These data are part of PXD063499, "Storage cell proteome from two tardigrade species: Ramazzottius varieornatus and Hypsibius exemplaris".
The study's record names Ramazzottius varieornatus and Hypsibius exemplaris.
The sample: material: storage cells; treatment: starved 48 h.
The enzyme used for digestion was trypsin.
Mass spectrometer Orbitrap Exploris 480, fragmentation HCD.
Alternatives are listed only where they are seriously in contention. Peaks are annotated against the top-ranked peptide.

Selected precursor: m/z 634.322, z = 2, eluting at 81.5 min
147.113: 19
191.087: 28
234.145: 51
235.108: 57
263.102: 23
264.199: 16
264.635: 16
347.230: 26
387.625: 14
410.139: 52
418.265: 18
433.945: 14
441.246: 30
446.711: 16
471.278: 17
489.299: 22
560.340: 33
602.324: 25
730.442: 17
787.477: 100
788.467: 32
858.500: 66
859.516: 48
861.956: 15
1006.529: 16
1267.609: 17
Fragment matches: 147.113 y1 +K, 234.145 y2 +S, 347.230 y3 +I, 418.265 y4 +A, 489.299 y5 +A, 560.340 y6 +A, 730.442 y8 +GI, 787.477 y9 +G, 858.500 y10 +A, 263.102 b2 +DF, 410.139 b3 +M(+15.99), 235.108 a2, 602.324 prec-CH4SO++
Ranking:
* DFM(+15.99)AGGIAAAISK [99%]
Modifications: oxidation on M3
Monoisotopic mass: 1266.6278 Da
Matched intensity: 65%
Backbone bonds with an ion: 10 of 12
Measured neutral mass: 1266.629 Da
Order not fixed by the main ion series: D1-F2, G6-I7